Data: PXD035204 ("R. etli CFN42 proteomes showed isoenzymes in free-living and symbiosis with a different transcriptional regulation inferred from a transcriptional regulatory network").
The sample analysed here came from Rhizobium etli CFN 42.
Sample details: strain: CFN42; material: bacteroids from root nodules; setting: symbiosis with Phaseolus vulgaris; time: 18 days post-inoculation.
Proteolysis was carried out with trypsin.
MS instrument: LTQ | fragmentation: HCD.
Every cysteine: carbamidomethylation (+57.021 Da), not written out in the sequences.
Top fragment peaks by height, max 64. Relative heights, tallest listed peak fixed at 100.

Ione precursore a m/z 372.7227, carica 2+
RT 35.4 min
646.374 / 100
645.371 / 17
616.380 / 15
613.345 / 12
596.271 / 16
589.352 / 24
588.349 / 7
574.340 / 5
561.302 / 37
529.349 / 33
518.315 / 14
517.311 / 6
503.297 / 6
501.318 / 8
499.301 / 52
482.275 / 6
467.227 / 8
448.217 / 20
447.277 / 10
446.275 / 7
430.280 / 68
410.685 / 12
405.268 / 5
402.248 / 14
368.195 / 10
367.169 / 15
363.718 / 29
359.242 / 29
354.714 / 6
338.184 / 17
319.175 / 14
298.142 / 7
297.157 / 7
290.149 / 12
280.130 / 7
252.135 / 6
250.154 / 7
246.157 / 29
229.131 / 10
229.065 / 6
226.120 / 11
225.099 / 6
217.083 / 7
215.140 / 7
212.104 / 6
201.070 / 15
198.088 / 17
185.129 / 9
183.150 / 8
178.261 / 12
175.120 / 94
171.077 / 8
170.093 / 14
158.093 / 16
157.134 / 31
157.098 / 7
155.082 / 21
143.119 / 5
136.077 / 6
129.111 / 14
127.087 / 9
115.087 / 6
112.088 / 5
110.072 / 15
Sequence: QSVALAR [good, 90%]; QSVAIAR [speculative, 10%]
These differ only by I and L, which have the same mass.
Modifications: none
Monoisotopic mass: 743.4290 Da
Precursor error: +2.5 ppm
Order not fixed by the main ion series: none
Peak identities (top candidate): 112.088 -> imm. R-NH3, 158.093 -> y1-NH3, 175.120 -> y1, 198.088 -> b2-H2O, 229.131 -> y2-NH3, 246.157 -> y2, 297.157 -> b3-H2O, 298.142 -> b3-NH3, 359.242 -> y3, 363.718 -> precursor-H2O 2+, 368.195 -> b4-H2O, 430.280 -> y4, 529.349 -> y5, 616.380 -> y6